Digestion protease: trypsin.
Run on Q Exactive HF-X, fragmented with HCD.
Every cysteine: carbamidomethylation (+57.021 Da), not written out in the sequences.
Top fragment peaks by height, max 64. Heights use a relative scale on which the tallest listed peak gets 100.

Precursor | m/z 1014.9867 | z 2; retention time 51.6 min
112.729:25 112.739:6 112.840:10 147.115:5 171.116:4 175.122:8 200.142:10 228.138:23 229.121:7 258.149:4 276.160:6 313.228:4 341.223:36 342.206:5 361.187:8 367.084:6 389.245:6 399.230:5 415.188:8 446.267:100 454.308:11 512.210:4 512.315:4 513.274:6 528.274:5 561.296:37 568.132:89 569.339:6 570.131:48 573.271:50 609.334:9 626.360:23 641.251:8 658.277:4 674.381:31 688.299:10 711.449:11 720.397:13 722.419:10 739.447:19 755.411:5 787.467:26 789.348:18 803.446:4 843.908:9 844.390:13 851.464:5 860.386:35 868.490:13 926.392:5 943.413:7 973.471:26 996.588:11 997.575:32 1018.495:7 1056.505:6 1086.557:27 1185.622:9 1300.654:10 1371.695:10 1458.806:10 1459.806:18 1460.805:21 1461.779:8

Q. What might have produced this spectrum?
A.
1) LGEDNEADVLLATDPDADR (prob. 0.99)

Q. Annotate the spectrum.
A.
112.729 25 ?
112.739 6 ?
112.840 10 ?
147.115 5 ?
171.116 4 b2
175.122 8 y1
200.142 10 ?
228.138 23 ?
229.121 7 ?
258.149 4 ?
276.160 6 ?
313.228 4 ?
341.223 36 ?
342.206 5 ?
361.187 8 y3
367.084 6 ?
389.245 6 ?
399.230 5 internal ADVL
415.188 8 b4
446.267 100 ?
454.308 11 ?
512.210 4 b5-NH3
512.315 4 ?
513.274 6 ?
528.274 5 ?
561.296 37 ?
568.132 89 ?
569.339 6 ?
570.131 48 ?
573.271 50 y5
609.334 9 ?
626.360 23 ?
641.251 8 b6-NH3
658.277 4 b6
674.381 31 ?
688.299 10 y6
711.449 11 ?
720.397 13 ?
722.419 10 ?
739.447 19 ?
755.411 5 ?
787.467 26 ?
789.348 18 y7
803.446 4 ?
843.908 9 ?
844.390 13 ?
851.464 5 ?
860.386 35 y8
868.490 13 ?
926.392 5 b9-NH3
943.413 7 b9
973.471 26 y9
996.588 11 ?
997.575 32 ?
1018.495 7 ?
1056.505 6 b10
1086.557 27 y10
1185.622 9 y11
1300.654 10 y12
1371.695 10 y13
1458.806 10 ?
1459.806 18 ?
1460.805 21 ?
1461.779 8 ?